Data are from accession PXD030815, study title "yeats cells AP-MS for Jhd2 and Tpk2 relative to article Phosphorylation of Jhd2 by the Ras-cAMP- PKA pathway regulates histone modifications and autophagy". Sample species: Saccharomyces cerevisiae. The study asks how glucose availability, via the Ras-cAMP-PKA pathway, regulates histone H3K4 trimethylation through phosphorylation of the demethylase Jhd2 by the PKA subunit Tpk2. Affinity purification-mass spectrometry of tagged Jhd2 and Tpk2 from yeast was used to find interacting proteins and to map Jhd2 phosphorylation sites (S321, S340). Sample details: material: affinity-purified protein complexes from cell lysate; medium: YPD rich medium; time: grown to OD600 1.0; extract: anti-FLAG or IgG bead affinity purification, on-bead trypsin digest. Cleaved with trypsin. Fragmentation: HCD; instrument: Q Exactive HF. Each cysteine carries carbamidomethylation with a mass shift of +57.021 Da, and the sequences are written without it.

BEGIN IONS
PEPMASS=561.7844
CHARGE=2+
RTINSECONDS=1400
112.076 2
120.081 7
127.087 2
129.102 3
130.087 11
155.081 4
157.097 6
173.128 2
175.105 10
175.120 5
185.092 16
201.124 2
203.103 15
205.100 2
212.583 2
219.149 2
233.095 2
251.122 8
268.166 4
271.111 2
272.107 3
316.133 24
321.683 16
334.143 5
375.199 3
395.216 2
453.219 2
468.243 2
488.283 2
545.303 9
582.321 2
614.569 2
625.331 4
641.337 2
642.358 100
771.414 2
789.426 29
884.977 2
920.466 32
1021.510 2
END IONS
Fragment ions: 175.120 [y1], 375.199 [y3], 488.283 [y4], 545.303 [y5], 642.358 [y6], 321.683 [y6²⁺], 789.426 [y7], 395.216 [y7²⁺], 920.466 [y8], 1021.510 [y9], 203.103 [b2], 334.143 [b3], 625.331 [y6-NH3], 771.414 [y7-H2O], 185.092 [b2-H2O], 316.133 [b3-H2O], 175.105 [a2], 127.087 [internal PG-CO], 155.081 [internal PG], 205.100 [internal TM-CO], 233.095 [internal TM], 268.166 [internal PGI], 468.243 [internal PGIAE], 120.081 [immonium F]
Sequences that fit:
* TTMFPGIAER (prob. 99%)
Mass error: +0.3 ppm; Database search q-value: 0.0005; Protein's organism: Saccharomyces cerevisiae; Termini: one end was not made by the enzyme; Order not shown by the fragments: A8-E9